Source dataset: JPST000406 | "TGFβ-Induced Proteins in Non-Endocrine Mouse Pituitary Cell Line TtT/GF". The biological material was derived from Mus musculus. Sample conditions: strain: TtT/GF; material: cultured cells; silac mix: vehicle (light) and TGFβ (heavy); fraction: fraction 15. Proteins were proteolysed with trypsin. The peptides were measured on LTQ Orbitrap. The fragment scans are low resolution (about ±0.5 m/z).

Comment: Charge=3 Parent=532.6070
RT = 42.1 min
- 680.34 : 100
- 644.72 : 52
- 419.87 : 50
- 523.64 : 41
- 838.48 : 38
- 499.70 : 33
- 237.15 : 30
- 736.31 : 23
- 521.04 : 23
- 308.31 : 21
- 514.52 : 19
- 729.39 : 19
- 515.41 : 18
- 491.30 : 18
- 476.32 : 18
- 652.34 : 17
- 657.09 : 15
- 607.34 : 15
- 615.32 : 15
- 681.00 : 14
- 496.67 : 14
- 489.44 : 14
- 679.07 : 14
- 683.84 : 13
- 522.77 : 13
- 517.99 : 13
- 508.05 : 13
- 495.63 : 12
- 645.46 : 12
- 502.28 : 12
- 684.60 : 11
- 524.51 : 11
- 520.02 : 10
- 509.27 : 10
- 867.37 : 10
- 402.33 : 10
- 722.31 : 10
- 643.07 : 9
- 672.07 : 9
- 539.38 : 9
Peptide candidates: {"VHAPPINMESVHMK(+6.02)": "99%"}
Modified residues: a heavy SILAC label on K14
Chemical formula: C63[13C]6H112N20O19S2
Calculated mass: 1594.8055 Da
Precursor mass error: -4.0 ppm
Backbone bonds with an ion: 10 of 13
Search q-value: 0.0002
Source protein: Coatomer subunit delta (Arcn1, Q5XJY5)
Protein positions: 264-277
Protein's organism: Mus musculus
Order not shown by the fragments: S10-H12
Peak assignments: 237.15 [b2], 308.31 [b6++ or b3], 491.30 [y8++], 499.70 [y13+++], 502.28 [b5], 607.34 [y5], 615.32 [b6], 644.72 [y11++], 657.09 [b12++], 680.34 [y12++], 722.31 [b13++], 729.39 [b7], 736.31 [y6], 867.37 [y7]